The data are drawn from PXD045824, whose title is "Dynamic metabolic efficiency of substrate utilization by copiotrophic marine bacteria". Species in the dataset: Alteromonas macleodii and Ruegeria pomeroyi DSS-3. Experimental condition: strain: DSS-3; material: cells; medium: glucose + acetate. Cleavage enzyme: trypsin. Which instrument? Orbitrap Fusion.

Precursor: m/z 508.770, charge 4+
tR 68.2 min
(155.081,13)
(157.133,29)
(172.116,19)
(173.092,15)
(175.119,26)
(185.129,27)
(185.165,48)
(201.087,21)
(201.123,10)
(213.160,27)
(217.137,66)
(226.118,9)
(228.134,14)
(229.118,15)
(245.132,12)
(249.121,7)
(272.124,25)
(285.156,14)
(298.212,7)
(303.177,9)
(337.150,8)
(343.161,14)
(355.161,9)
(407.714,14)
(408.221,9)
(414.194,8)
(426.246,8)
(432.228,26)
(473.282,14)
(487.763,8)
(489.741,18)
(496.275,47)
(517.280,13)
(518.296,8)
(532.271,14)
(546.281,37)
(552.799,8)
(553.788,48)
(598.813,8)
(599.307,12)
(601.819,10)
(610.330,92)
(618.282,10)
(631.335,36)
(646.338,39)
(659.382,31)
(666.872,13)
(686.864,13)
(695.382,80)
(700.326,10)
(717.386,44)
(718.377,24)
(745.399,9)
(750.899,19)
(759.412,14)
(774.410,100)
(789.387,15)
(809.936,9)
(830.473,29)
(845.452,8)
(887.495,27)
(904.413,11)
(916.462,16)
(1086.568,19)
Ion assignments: 496.275 -> y8^2+, 553.788 -> y9^2+ +D, 610.330 -> y10^2+ +L, 666.872 -> y11^2+ +I, 695.382 -> y12^2+ +G, 759.412 -> y13^2+ +Q, 809.936 -> y14^2+ +T, 845.452 -> y15^2+ +A, 272.124 -> b3 +AAE, 343.161 -> b4 +A, 414.194 -> b5 +A, 700.326 -> b8 +TQG, 487.763 -> y8-NH3^2+, 601.819 -> y10-NH3^2+, 686.864 -> y12-NH3^2+, 750.899 -> y13-NH3^2+
Rank 1: AAEAATQGILDFNRSPSRK, 99%
Elemental formula: C86H142N28O29; Monoisotopic mass: 2031.0498 Da; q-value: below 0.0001; From protein: Isocitrate dehydrogenase [NADP] (icd, Q5LKR6); Protein positions: 631-649; Organism: Ruegeria pomeroyi; Neutral mass: 2031.051 Da; Residues whose order the peaks leave open: A1-E3, F12-K19
Likely co-fragmented peptide: VIVQGLGNVGYHAAK, 3+, precursor 509.29. Ions: 213.160 -> b2, 426.246 -> y4, 745.399 -> y7, 916.462 -> y9, 1086.568 -> y11